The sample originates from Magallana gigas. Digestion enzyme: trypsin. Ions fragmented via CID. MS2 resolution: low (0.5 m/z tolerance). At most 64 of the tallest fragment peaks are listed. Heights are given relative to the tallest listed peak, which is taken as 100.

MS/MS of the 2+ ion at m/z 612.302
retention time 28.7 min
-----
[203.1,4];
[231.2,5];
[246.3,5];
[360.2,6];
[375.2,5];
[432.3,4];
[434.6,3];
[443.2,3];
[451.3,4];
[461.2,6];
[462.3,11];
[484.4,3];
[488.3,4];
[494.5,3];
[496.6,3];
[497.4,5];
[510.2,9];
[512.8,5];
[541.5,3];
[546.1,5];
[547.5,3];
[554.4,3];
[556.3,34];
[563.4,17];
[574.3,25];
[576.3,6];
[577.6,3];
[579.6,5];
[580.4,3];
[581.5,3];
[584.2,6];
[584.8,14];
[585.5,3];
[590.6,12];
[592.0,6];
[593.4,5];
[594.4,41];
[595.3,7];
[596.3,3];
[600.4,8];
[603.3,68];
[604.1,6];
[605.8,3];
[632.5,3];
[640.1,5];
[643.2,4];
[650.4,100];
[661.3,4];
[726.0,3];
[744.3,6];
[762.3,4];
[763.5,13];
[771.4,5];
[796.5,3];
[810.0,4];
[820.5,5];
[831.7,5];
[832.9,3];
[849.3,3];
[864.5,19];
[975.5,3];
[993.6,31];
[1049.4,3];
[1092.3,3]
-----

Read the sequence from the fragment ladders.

Precursor m/z = 612.302, charge = 2+, neutral mass = 1222.589 Da.

y series, read from the C-terminus, starting from water plus a proton (19.018):
y2 246.3: +227.3 = a gap that may be A + R, or K/Q + V, or L/I + N (this step gives no order)
y3 375.2: +128.9 = E
y4 462.3: +87.1 = S
y5 563.4: +101.1 = T
y6 650.4: +87.0 = S
y7 763.5: +113.1 = L/I
y8 864.5: +101.0 = T
y9 993.6: +129.1 = E
Remaining mass between the last y ion and MH+: 230.0 = a gap that may be D + D, or E + T, or M + V (this step gives no order)

For the b series, read from the N-terminus and start from a proton (1.007):
b2 231.2: +230.2 = a gap that may be D + D, or E + T, or M + V (this step gives no order)
b3 360.2: +129.0 = E
b4 461.2: +101.0 = T
b5 574.3: +113.1 = L/I
b6 661.3: +87.0 = S

Partial sequence: [230.2]ETLSTSE[227.3]. Any L could be I.

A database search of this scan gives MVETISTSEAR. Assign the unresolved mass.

The gap of 230.2 is MV, calculated 230.109.
The gap of 227.3 is AR, calculated 227.138.
Whole peptide: calculated 1222.586 Da, measured 1222.589.

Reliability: 99%
Marked peaks:
y2: 246.3
y3: 375.2
y4: 462.3
y5: 563.4
y6: 650.4
y7: 763.5
y8: 864.5
y9: 993.6
b2: 231.2
b3: 360.2
b4: 461.2
b5: 574.3
b6: 661.3
y6-18: 632.5
y9-18: 975.5
b4-18: 443.2
b5-18: 556.3
precursor-18(2+): 603.3